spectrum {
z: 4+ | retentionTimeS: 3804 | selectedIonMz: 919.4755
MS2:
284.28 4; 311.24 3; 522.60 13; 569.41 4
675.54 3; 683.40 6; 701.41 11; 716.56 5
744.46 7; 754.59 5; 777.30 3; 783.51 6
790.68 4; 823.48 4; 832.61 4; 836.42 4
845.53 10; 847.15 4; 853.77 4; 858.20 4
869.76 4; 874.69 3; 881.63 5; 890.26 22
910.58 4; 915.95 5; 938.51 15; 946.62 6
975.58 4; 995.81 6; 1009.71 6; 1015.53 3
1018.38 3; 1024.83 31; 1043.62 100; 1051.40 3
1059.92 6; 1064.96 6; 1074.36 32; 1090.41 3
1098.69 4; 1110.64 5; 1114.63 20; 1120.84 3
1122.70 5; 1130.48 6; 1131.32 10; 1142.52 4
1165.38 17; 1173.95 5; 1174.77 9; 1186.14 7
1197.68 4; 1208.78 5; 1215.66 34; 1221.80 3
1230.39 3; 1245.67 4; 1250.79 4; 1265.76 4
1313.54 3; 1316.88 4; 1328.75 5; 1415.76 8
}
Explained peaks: 311.24 = b2, 522.60 = y10^2, 675.54 = b12^2, 744.46 = y7, 823.48 = b7, 845.53 = y8, 890.26 = b17^2, 938.51 = b8 or b18^2, 946.62 = y9, 1024.83 = b20^2, 1043.62 = y10, 1074.36 = b21^2, 1114.63 = y11, 1165.38 = b23-H2O^2 or y35-H2O^3, 1197.68 = y12-H2O, 1215.66 = y12, 1250.79 = b11, 1316.88 = b26^2, 1328.75 = y13
Putative peptide: YM[Oxidation]MPKGVDPSKVASALSPDGVLSITAPTTGQAALER
Confidence: 70%
Alternative assignments: YMM[Oxidation]PKGVDPSKVASALSPDGVLSITAPTTGQAALER (30%)
The fragments leave the site open.
Source protein: Heat shock protein beta-6 (HSPB6, A0A6J0VBQ9)
Position in protein: 121-156
Organism: Pogona vitticeps
Neutral mass: 3673.873 Da

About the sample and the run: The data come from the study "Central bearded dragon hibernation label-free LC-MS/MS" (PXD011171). The sample was taken from Pogona vitticeps. Enzymatic digestion was performed using trypsin. The experiment used Orbitrap Fusion Lumos as its mass spectrometer. Fragment masses are of low resolution, good to about 0.5 m/z.